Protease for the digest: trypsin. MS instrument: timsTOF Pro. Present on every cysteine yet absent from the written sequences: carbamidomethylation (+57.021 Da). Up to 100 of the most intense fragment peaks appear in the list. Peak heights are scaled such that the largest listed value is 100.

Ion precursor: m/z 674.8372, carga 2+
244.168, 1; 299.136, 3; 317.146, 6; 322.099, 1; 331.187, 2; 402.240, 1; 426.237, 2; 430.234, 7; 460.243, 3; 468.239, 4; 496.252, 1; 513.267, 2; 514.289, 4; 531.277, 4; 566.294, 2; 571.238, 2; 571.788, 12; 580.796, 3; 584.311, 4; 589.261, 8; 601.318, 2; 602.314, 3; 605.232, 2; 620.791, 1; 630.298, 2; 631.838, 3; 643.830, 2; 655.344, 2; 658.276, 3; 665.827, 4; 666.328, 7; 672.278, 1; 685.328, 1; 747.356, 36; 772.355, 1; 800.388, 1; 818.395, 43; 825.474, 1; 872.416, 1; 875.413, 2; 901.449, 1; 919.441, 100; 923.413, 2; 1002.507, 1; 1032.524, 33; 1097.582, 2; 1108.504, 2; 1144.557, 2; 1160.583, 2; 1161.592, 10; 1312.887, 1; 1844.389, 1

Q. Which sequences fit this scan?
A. STQITAASEESPK
Confidence in the match: 99%
Also possible: -

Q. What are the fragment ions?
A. {"y2": 244.168, "b3-H2O": 299.136, "b3": 317.146, "a4": 402.240, "b4": 430.234, "y4": 460.243, "b5-H2O": 513.267, "b5": 531.277, "y11-H2O 2+": 571.788, "y11 2+": 580.796, "b6-H2O": 584.311, "b6": 602.314, "b7-H2O": 655.344, "precursor-H2O 2+": 665.827, "precursor-NH3 2+": 666.328, "y7": 747.356, "y8-H2O": 800.388, "y8": 818.395, "b9-NH3": 872.416, "y9": 919.441, "y10": 1032.524, "y11": 1160.583}

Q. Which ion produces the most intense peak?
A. That peak, m/z 919.441, is y9: the last 9 residues (TAASEESPK), charge 1+.

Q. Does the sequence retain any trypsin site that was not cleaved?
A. None present.

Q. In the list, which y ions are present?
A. y2, y4, y7, y8, y9, y10 and y11.

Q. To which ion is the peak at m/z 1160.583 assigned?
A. At m/z 1160.583 the ion is y11, which denotes the last 11 residues (QITAASEESPK), charge 1+.